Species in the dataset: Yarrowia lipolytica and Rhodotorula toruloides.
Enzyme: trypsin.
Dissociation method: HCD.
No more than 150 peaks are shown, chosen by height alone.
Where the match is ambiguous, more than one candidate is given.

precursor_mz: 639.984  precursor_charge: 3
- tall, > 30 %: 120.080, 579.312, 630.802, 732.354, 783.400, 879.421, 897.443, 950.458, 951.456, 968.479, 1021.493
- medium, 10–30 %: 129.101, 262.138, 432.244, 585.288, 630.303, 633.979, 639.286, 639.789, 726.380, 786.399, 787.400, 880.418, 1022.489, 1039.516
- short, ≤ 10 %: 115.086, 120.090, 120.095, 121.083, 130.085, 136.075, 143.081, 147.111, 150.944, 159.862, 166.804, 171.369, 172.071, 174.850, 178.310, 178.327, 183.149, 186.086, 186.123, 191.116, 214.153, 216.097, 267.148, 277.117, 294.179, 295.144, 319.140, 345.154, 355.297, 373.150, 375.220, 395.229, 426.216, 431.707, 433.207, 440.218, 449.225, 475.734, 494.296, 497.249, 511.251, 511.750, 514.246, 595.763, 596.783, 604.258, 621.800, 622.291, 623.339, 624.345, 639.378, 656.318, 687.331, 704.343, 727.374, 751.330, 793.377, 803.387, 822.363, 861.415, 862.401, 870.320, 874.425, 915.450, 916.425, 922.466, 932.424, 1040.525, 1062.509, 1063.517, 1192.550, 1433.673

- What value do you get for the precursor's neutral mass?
  The expression (m/z − 1.00728) × 3 evaluates to 1916.930 Da.

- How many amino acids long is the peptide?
  Its length is 17 residues.

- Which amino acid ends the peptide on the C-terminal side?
  Lysine, written K.

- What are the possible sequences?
  KPTEEFFAANGFFGLDK
Chance of being right: 0.99

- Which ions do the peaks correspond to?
  y1+ 147.111, y2+ 262.138, y3+ 375.220, y4+ 432.244, y5+ 579.312, y6+ 726.380, y7+ 783.400, y8+ 897.443, y8++ 449.225, y9+ 968.479, y10+ 1039.516, b5+ 585.288, b6+ 732.354, b7+ 879.421, b7++ 440.218, b8+ 950.458, b8++ 475.734, b9+ 1021.493, b9++ 511.251, b11+ 1192.550, b11++ 596.783, y1-H2O+ 129.101, y1-NH3+ 130.085, y10-NH3++ 511.750, b7-H2O+ 861.415, b7-NH3+ 862.401, a8+ 922.466, p-H2O+++ 633.979, int. AA-CO 115.086, int. AA 143.081, int. NG 172.071, int. AN 186.086, int. FF-CO 267.148, int. EF 277.117, int. FF 295.144, int. NGF 319.140, int. FGLD 433.207, int. PTEEF 604.258, int. PTEEFF 751.330, imm F 120.080, imm F M+1 121.083, b7+ M+1 880.418, b8+ M+1 951.456, b9+ M+1 1022.489, y10+ M+1 1040.525

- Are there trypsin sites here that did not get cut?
  Missed cleavages: none.

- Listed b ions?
  b5, b6, b7, b8, b9 and b11.